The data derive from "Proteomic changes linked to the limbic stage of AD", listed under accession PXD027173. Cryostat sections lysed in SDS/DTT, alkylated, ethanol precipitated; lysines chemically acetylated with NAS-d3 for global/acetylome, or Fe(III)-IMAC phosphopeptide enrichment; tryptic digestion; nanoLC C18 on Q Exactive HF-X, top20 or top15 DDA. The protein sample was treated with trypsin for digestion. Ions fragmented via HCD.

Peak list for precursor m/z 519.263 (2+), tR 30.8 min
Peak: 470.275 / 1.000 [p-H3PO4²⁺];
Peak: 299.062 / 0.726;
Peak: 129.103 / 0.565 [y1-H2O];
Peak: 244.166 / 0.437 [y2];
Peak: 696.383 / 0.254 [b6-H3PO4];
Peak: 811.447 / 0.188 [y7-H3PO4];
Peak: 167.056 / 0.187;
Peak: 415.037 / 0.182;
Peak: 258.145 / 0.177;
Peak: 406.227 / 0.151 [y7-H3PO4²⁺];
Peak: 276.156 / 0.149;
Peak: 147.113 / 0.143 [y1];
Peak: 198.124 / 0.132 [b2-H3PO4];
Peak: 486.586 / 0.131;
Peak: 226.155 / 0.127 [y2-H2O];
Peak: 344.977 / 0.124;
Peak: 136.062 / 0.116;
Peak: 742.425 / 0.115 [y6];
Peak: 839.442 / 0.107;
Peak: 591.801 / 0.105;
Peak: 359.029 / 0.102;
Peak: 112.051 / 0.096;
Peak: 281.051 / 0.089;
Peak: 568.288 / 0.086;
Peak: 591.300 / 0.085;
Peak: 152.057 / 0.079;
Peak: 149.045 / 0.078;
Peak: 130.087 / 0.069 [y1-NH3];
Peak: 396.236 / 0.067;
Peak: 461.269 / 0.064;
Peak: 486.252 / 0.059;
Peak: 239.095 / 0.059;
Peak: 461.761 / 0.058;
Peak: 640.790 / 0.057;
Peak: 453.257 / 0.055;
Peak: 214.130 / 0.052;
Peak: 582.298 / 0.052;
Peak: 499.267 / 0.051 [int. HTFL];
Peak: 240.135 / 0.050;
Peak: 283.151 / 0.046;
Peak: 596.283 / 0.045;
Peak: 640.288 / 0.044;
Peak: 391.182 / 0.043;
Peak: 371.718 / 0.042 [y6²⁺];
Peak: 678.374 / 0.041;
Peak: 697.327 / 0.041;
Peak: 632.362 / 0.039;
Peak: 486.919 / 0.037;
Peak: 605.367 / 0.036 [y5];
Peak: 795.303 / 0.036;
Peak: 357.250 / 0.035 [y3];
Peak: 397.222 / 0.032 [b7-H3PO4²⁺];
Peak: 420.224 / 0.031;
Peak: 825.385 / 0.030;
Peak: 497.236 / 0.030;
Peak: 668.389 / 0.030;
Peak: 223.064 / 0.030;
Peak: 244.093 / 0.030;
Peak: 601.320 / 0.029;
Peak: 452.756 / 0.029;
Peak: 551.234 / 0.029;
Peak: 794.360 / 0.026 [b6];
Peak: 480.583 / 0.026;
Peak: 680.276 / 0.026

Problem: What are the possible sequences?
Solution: KS[Phospho]HTFLPK
Estimated probability: 99%

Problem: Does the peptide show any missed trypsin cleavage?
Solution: missed=1; after K1.

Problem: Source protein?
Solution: 2',3'-cyclic-nucleotide 3'-phosphodiesterase (CNP, P09543), residues 8 to 15.